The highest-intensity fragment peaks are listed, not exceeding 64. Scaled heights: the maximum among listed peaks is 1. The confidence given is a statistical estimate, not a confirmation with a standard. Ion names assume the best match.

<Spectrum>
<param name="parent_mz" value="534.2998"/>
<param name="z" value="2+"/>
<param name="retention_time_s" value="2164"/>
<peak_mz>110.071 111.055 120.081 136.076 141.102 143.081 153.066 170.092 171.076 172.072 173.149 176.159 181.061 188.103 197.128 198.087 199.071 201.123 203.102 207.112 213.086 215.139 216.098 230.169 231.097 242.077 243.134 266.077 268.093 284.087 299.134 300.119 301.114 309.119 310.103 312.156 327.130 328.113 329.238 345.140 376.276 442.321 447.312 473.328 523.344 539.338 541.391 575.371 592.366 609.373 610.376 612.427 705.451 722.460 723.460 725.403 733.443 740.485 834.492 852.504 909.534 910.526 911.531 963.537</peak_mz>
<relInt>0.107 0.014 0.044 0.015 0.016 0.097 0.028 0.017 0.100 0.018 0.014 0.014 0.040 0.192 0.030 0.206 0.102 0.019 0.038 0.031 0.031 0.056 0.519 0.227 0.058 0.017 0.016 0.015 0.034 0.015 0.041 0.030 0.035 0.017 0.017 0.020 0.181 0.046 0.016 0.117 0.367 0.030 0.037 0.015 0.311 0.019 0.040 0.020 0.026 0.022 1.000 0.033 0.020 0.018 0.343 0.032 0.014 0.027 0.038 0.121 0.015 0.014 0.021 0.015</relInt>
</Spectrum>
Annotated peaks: [(120.08, "immonium F"), (197.13, "int(TL-18)"), (215.14, "int(TL)"), (216.10, "a_2"), (230.17, "intact tag"), (327.13, "b_3-18"), (328.11, "b_3-17"), (345.14, "b_3"), (376.28, "y_1"), (592.37, "y_3-18"), (610.38, "y_3"), (705.45, "y_4-18"), (723.46, "y_4"), (911.53, "y_6")]
First choice: (ac)-NSTLFSK(tmt)
ID confidence: moderate
Alternative assignments: (ac)-NSTLSFK(tmt) - very weak
Likely co-fragmented peptide: (tmt)-VLVAQHDAYK(tmt), 3+, precursor 534.65. Ions: b_2 442.32, y_2 539.34, b_3 541.39, b_4 612.43, y_4 725.40, b_5 740.49

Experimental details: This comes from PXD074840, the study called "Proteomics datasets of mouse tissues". Sample organism: Mus musculus. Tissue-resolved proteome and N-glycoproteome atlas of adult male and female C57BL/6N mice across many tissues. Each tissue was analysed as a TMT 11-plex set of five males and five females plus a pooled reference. Sample details: strain: C57BL/6N; sex: male and female mixed in TMT set. The peptides result from digestion with trypsin. Spectra from Orbitrap Exploris 240, fragmentation method HCD.